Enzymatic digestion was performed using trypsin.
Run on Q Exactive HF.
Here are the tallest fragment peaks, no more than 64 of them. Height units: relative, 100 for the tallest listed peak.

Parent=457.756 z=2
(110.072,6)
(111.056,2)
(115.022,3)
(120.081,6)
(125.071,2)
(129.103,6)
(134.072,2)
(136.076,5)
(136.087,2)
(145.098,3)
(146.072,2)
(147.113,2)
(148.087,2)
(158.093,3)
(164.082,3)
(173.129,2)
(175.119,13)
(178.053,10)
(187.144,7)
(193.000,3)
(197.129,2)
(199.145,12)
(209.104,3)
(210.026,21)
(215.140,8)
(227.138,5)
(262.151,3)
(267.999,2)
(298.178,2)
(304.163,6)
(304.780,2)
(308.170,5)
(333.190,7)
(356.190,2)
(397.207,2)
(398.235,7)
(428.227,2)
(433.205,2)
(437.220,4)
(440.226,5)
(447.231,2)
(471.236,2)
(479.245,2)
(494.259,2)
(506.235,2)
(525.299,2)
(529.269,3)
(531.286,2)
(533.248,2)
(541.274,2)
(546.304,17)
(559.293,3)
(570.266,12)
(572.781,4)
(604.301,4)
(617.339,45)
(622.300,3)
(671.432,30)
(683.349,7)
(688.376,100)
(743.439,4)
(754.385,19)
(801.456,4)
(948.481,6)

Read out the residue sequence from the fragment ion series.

Given a precursor m/z of 457.756 and a charge of 2+, the neutral mass equals 913.497 Da.

We read the y series from the C-terminus, starting from water plus a proton (19.018):
y1 175.119: +156.101 = R
y2 262.151: +87.032 = S
y3 333.190: +71.039 = A
y5 546.304: +213.114 = a gap that fits G + R, or N + V (order open)
y6 617.339: +71.035 = A
y7 688.376: +71.037 = A
y8 801.456: +113.080 = L/I
Step from the last y ion to MH+: 113.05 = A with the terminal +42.01

Starting from a proton (1.007), the b series reads from the N-terminus:
b? 227.138: +226.131 = an open gap
b? 298.178: +71.040 = A

What the steps support is (+42.01)-ALAA[gap 213.114]ASR; they leave the rest open. Leu and Ile weigh the same, so both are written L.

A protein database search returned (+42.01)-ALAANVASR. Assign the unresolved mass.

NV weighs 213.111, for the gap of 213.114.
Total: 913.498 Da calculated, 913.497 Da from the precursor.

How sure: fairly confident
Labelled peaks: y7 (688.38), y6 (617.34), y5 (546.30), y1 (175.12), a2 (199.15), y3 (333.19), b2 (227.14), y8 (801.46), y1-NH3 (158.09), y5-NH3 (529.27), y2 (262.15), b3 (298.18)